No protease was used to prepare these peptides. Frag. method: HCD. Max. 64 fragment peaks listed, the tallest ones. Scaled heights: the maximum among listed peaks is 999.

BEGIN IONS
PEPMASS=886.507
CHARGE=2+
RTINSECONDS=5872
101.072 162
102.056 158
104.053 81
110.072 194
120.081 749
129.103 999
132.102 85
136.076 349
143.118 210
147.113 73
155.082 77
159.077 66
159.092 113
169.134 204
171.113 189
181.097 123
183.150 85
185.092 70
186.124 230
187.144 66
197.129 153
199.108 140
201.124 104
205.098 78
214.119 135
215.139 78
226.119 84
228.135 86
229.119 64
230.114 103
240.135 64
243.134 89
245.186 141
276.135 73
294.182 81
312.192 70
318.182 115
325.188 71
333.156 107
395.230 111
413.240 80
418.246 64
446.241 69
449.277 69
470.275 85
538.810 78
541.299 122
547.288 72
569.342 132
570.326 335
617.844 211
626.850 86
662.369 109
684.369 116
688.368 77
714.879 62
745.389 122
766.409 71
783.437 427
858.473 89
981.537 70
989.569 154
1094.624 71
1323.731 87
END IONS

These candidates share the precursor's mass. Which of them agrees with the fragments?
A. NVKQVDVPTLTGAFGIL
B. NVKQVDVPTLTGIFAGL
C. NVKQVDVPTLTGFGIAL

Select A (NVKQVDVPTLTGAFGIL).

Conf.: 0.99
Fragment matches: immonium Q (101.072), immonium F (120.081), y_1 (132.102), a_2 (186.124), b_2 (214.119), TGA internal (230.114), y_2 (245.186), GAF internal (276.135), PTL-H2O internal (294.182), PTL internal (312.192), FGI internal (318.182), b_3-NH3 (325.188), GAFG internal (333.156), PTLT internal (413.240), y_4 (449.277), b_4 (470.275), b_10-H2O++ (538.810), PTLTGA internal (541.299), b_5 (569.342), b_12-H2O++ (617.844), b_12++ (626.850), b_13++ (662.369), b_6 (684.369), b_7-NH3 (766.409), b_7 (783.437), b_9 (981.537), y_10 (989.569), b_10 (1094.624), b_13 (1323.731)